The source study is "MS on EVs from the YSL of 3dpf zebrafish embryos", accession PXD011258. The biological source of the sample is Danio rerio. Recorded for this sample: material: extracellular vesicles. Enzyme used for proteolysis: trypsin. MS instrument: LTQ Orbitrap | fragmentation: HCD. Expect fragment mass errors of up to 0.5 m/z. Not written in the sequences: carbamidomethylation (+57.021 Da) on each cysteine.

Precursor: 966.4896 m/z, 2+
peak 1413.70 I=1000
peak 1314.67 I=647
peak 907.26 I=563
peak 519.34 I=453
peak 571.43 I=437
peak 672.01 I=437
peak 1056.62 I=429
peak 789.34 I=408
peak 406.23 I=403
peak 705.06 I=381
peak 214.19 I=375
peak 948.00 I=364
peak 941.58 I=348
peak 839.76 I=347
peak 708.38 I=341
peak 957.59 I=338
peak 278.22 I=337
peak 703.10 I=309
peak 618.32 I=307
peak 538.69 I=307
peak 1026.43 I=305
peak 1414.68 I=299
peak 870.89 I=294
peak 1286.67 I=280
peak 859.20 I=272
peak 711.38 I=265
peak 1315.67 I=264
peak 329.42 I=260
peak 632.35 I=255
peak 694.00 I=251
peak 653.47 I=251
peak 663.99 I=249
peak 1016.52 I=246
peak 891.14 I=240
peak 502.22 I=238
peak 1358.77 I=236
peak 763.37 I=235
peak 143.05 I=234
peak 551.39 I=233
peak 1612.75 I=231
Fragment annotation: 329.42 y3 +GPR | 571.43 y5 +EI | 941.58 y9 | 1056.62 y10 +D | 1314.67 y12 +EE | 1413.70 y13 +V | 278.22 b2 +NY | 406.23 b3 +Q | 519.34 b4 +I | 618.32 b5 +V | 653.47 y6-NH3 | 502.22 b4-NH3 | 957.59 precursor-H2O²⁺ | 1315.67 y12 M+1 | 1414.68 y13 M+1
Plausible peptides:
1) NYQIVEEDASLVEIGPR - high
Theoretical neutral mass: 1930.9636 Da
Precursor mass error: +0.5 ppm
Intensity explained: 44%
Cleavages seen: 8 of 16
Protein: Ribosome biogenesis protein BRX1 homolog (bxdc2, A0A0R4IBJ2)
Residues: 255-271
Measured neutral mass: 1930.965 Da
Order not shown by the fragments: N1-Y2, A9-V12, E13-I14, G15-R17